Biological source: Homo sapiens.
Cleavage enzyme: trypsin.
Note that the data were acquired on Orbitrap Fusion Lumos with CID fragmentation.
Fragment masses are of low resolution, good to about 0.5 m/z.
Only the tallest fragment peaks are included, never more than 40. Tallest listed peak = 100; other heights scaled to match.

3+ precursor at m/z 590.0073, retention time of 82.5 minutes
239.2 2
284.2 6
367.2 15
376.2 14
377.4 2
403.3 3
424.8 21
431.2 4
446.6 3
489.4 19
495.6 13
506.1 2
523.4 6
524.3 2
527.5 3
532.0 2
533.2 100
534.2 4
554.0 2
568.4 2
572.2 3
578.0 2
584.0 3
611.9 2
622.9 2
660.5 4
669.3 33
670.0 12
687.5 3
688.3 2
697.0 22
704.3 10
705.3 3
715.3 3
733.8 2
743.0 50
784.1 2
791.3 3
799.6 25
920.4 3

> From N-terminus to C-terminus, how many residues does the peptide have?
Its length is 11 residues.

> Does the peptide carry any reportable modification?
Yes. Present: carbamidomethylation on C5, a TMT 6/10/11-plex tag on K10 and a TMT 6/10/11-plex tag on K11.

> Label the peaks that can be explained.
284.2 b3, 367.2 y2++, 376.2 y1, 377.4 y1 isotope, 403.3 a4, 424.8 y3++, 431.2 b4, 489.4 y4++, 495.6 y8+++, 533.2 y5++ or y9+++, 660.5 y7-H2O++, 669.3 y7++, 697.0 b10++, 704.3 b6, 705.3 b6 isotope, 743.0 y8++, 791.3 b7, 799.6 y9++, 920.4 b8

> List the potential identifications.
AVLFC[Carbamidomethyl]LSEDK[TMT6plex]K[TMT6plex] - near certain, 99%

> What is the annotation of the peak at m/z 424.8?
Identity of m/z 424.8: y3++ - the last 3 residues (DKK), charge 2+.

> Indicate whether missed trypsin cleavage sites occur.
Missed cleavages: 1; C-terminal to K10.

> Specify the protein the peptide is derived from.
Cofilin-1 (CFL1, P23528), residues 35 to 45.

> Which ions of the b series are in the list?
b3, b4, b6, b7, b8 and b10.